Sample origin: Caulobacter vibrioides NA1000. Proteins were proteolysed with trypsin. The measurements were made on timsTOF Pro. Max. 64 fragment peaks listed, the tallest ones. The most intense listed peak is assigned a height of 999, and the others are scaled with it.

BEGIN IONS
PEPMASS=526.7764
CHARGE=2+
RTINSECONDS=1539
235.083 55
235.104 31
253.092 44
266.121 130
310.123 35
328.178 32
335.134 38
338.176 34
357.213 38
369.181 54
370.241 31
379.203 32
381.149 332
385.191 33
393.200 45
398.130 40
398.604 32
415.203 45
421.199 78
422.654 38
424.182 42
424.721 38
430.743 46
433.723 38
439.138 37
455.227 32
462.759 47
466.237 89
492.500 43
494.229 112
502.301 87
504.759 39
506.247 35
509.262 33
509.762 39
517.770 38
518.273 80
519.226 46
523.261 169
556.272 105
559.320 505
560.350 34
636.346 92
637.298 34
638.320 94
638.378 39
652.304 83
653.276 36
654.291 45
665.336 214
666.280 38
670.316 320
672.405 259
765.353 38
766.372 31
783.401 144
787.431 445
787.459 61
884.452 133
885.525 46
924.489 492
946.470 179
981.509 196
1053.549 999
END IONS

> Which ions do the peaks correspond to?
502.301 -> y4, 559.320 -> y5, 672.405 -> y6, 787.431 -> y7, 924.489 -> y8, 981.509 -> y9, 266.121 -> b3, 381.149 -> b4, 494.229 -> b5, 666.280 -> b7, 765.353 -> b8, 370.241 -> y3-17, 466.237 -> a5, 517.770 -> precursor-18^2+, 518.273 -> precursor-17^2+, 253.092 -> int HD

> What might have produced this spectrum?
* AGHDIGDVIR - 99%

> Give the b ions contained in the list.
b3, b4, b5, b7 and b8.

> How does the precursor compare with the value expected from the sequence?
m/z (calc) = 526.7778; error = -2.7 ppm.

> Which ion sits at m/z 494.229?
It is b5 at m/z 494.229: the first 5 residues (AGHDI), charge 1+.

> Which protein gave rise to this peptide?
Large ribosomal subunit protein bL25 (rplY, B8GZU9), residues 150 to 159.